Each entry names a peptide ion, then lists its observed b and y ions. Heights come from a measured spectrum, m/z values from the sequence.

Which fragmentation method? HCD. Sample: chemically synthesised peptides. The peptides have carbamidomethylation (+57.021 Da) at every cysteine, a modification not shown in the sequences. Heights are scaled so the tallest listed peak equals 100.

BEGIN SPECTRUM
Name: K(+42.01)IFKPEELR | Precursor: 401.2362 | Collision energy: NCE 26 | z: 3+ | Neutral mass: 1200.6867
|m/z|norm. int.|label|
|---|---|---|
|175.119|3.00|y1|
|280.184|1.00|b4^2|
|284.197|9.00|b2|
|288.203|9.00|y2|
|322.174|21.00|y5^2|
|386.222|17.00|y6^2|
|417.246|8.00|y3|
|431.265|3.00|b3|
|459.756|24.00|y7^2|
|516.298|18.01|y8^2|
|546.288|8.00|y4|
|643.341|100.00|y5|
|771.436|7.00|y6|
|918.504|2.00|y7|
END SPECTRUM

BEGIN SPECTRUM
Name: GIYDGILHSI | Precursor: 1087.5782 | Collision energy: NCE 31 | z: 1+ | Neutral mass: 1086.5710
|m/z|norm. int.|label|
|---|---|---|
|219.134|7.00|y2|
|356.193|100.00|y3|
|449.203|13.00|b4|
|469.277|35.01|y4|
|506.225|29.00|b5|
|619.309|34.01|b6|
|639.382|26.00|y6|
|732.393|15.00|b7|
|754.409|8.00|y7|
|869.452|56.01|b8|
|917.473|11.00|y8|
|956.484|30.00|b9|
END SPECTRUM

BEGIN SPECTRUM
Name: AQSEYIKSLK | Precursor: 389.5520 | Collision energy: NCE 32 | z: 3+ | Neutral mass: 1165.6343
|m/z|norm. int.|label|
|---|---|---|
|147.113|71.00|y1|
|200.103|28.00|b2|
|238.166|2.00|y4^2|
|260.197|25.00|y2|
|287.135|3.00|b3|
|294.708|3.00|y5^2|
|347.229|100.00|y3|
|376.239|32.01|y6^2|
|416.178|1.00|b4|
|440.761|5.00|y7^2|
|475.324|98.00|y4|
|484.277|17.00|y8^2|
|588.408|64.01|y5|
|751.471|72.02|y6|
|880.514|8.00|y7|
|967.546|3.00|y8|
END SPECTRUM

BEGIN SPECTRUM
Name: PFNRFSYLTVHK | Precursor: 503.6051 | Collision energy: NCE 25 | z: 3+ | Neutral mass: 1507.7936
|m/z|norm. int.|label|
|---|---|---|
|147.113|21.00|y1|
|242.648|3.00|y4^2|
|245.128|10.00|b2|
|258.140|3.00|b4^2|
|284.172|14.00|y2|
|299.190|3.00|y5^2|
|331.674|6.00|b5^2|
|375.190|16.00|b6^2|
|380.721|6.00|y6^2|
|383.240|6.00|y3|
|456.722|17.00|b7^2|
|484.288|23.00|y4|
|513.264|7.00|b8^2|
|563.788|9.00|b9^2|
|575.822|3.00|y9^2|
|597.372|17.00|y5|
|613.322|3.00|b10^2|
|632.844|68.99|y10^2|
|681.851|20.00|b11^2|
|706.378|100.00|y11^2|
|749.373|10.00|b6|
|760.435|7.00|y6|
|847.467|4.00|y7|
|912.436|13.00|b7|
|1025.520|3.00|b8|
|1126.568|3.00|b9|
|1225.636|15.00|b10|
END SPECTRUM

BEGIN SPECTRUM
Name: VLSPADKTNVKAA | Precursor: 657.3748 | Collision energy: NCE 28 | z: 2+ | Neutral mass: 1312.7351
|m/z|norm. int.|label|
|---|---|---|
|161.092|4.00|y2|
|213.160|41.99|b2|
|289.187|15.00|y3|
|300.192|25.00|b3|
|388.255|1.00|y4|
|507.783|70.02|y10^2|
|551.299|100.00|y11^2|
|577.332|10.00|b11^2|
|583.309|4.00|b6|
|603.346|3.00|y6|
|607.841|14.00|y12^2|
|612.851|33.01|b12^2|
|731.441|6.00|y7|
|846.468|5.00|y8|
|917.505|4.00|y9|
|926.494|7.00|b9|
|1014.558|35.01|y10|
|1025.563|16.00|b10|
|1101.590|28.00|y11|
|1214.674|2.00|y12|
END SPECTRUM

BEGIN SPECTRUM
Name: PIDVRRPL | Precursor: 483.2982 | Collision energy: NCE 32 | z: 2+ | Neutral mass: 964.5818
|m/z|norm. int.|label|
|---|---|---|
|132.102|7.00|y1|
|211.144|5.00|b2|
|229.155|6.00|y2|
|320.716|100.00|y5^2|
|326.171|8.00|b3|
|369.224|11.00|b6^2|
|378.230|9.00|y6^2|
|385.256|3.00|y3|
|434.772|7.00|y7^2|
|640.425|4.00|y5|
END SPECTRUM

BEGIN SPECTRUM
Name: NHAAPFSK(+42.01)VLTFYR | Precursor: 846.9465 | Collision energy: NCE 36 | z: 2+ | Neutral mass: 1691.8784
|m/z|norm. int.|label|
|---|---|---|
|175.119|9.00|y1|
|252.109|89.01|b2|
|323.146|68.02|b3|
|338.182|3.00|y2|
|394.183|21.00|b4|
|485.251|4.00|y3|
|586.298|5.00|y4|
|650.358|2.00|y10^2|
|699.382|7.00|y5|
|798.451|6.00|y6|
|968.556|5.00|y7|
|1055.588|9.00|y8|
|1202.657|8.00|y9|
|1299.710|100.00|y10|
|1370.747|37.01|y11|
|1441.784|34.01|y12|
END SPECTRUM

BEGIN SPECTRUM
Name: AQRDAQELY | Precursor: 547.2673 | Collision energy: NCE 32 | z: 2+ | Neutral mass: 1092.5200
|m/z|norm. int.|label|
|---|---|---|
|182.081|31.01|y1|
|200.103|3.00|b2|
|271.638|1.00|b5^2|
|295.165|13.00|y2|
|335.667|6.00|b6^2|
|356.204|2.00|b3|
|400.188|10.00|b7^2|
|456.730|2.00|b8^2|
|471.231|5.00|b4|
|542.268|6.00|b5|
|670.327|24.00|b6|
|799.369|100.00|b7|
|894.432|4.00|y7|
|912.453|20.00|b8|
END SPECTRUM

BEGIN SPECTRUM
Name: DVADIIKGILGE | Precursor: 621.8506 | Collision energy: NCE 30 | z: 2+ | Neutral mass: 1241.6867
|m/z|norm. int.|label|
|---|---|---|
|148.060|27.15|y1|
|205.082|54.30|y2|
|215.103|12.35|b2|
|286.140|40.75|b3|
|318.166|2.47|y3|
|401.167|19.75|b4|
|514.251|44.43|b5|
|616.366|100.00|y6|
|627.335|25.93|b6|
|729.451|48.14|y7|
|812.451|2.47|b8|
|925.535|20.98|b9|
|1038.619|14.82|b10|
|1095.641|3.70|b11|
END SPECTRUM

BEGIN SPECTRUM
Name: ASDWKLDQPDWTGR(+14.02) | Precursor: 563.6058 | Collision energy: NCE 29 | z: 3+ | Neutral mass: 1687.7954
|m/z|norm. int.|label|
|---|---|---|
|159.076|23.00|b2|
|189.135|2.00|y1|
|246.156|12.00|y2|
|274.103|6.00|b3|
|347.204|28.00|y3|
|373.185|74.02|y6^2|
|460.183|6.00|b4|
|472.727|5.00|b8^2|
|533.283|56.01|y4|
|588.278|2.00|b5|
|615.317|21.00|y10^2|
|648.310|34.01|y5|
|701.362|7.00|b6|
|708.357|27.00|y11^2|
|745.363|100.00|y6|
|765.870|30.00|y12^2|
|809.386|25.00|y13^2|
|816.389|18.01|b7|
|873.421|13.00|y7|
|944.447|30.00|b8|
|988.448|10.00|y8|
|1101.532|11.00|y9|
|1156.527|7.00|b10|
END SPECTRUM